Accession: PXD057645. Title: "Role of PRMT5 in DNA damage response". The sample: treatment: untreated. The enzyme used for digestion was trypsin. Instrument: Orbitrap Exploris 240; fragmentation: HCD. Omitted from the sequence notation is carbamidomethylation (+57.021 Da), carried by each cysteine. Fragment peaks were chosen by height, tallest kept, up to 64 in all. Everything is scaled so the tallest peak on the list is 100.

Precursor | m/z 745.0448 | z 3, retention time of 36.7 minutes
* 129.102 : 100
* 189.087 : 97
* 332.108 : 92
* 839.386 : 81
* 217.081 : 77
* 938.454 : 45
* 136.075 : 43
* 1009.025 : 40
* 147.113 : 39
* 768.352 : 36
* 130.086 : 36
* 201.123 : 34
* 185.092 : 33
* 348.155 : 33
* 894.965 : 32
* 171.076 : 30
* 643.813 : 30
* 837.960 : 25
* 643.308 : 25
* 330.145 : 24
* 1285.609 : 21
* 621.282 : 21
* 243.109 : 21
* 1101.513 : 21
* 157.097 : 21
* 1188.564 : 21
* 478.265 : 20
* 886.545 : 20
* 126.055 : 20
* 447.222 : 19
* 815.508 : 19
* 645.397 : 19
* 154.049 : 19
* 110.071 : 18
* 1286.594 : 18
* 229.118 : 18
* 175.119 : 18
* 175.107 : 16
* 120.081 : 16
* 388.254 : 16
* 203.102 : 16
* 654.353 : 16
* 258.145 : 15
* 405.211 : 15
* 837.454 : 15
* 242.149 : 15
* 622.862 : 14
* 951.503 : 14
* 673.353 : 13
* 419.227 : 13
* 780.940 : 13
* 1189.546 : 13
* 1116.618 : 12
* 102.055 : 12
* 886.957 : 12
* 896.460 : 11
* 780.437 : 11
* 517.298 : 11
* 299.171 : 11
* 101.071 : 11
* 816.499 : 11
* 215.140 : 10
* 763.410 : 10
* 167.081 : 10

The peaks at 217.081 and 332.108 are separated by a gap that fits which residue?
Observed 115.027, residue mass 115.027, matched to aspartate (D).

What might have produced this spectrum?
1. SEDLDNSIDKTEAGIKELQK (secure)

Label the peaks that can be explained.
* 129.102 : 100 [y1-H2O]
* 189.087 : 97 [a2]
* 332.108 : 92 [b3]
* 839.386 : 81 [unassigned]
* 217.081 : 77 [b2]
* 938.454 : 45 [unassigned]
* 136.075 : 43 [unassigned]
* 1009.025 : 40 [y18++]
* 147.113 : 39 [y1]
* 768.352 : 36 [unassigned]
* 130.086 : 36 [y1-NH3]
* 201.123 : 34 [unassigned]
* 185.092 : 33 [unassigned]
* 348.155 : 33 [unassigned]
* 894.965 : 32 [y16++]
* 171.076 : 30 [unassigned]
* 643.813 : 30 [unassigned]
* 837.960 : 25 [y15++ isotope]
* 643.308 : 25 [unassigned]
* 330.145 : 24 [unassigned]
* 1285.609 : 21 [unassigned]
* 621.282 : 21 [unassigned]
* 243.109 : 21 [unassigned]
* 1101.513 : 21 [unassigned]
* 157.097 : 21 [unassigned]
* 1188.564 : 21 [unassigned]
* 478.265 : 20 [unassigned]
* 886.545 : 20 [y8]
* 126.055 : 20 [unassigned]
* 447.222 : 19 [unassigned]
* 815.508 : 19 [y7]
* 645.397 : 19 [y5]
* 154.049 : 19 [unassigned]
* 110.071 : 18 [unassigned]
* 1286.594 : 18 [unassigned]
* 229.118 : 18 [unassigned]
* 175.119 : 18 [unassigned]
* 175.107 : 16 [unassigned]
* 120.081 : 16 [unassigned]
* 388.254 : 16 [y3]
* 203.102 : 16 [unassigned]
* 654.353 : 16 [unassigned]
* 258.145 : 15 [y2-NH3]
* 405.211 : 15 [unassigned]
* 837.454 : 15 [y15++]
* 242.149 : 15 [AGI internal]
* 622.862 : 14 [y11++]
* 951.503 : 14 [y17++]
* 673.353 : 13 [unassigned]
* 419.227 : 13 [unassigned]
* 780.940 : 13 [y14++ isotope]
* 1189.546 : 13 [unassigned]
* 1116.618 : 12 [y10]
* 102.055 : 12 [imm(E)]
* 886.957 : 12 [unassigned]
* 896.460 : 11 [unassigned]
* 780.437 : 11 [y14++]
* 517.298 : 11 [y4]
* 299.171 : 11 [unassigned]
* 101.071 : 11 [imm(Q)]
* 816.499 : 11 [unassigned]
* 215.140 : 10 [unassigned]
* 763.410 : 10 [unassigned]
* 167.081 : 10 [unassigned]

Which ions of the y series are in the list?
y1, y3, y4, y5, y7, y8, y10, y11, y14, y15, y16, y17 and y18.

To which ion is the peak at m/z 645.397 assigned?
The m/z 645.397 peak is y5, meaning the last 5 residues (KELQK), charge 1+.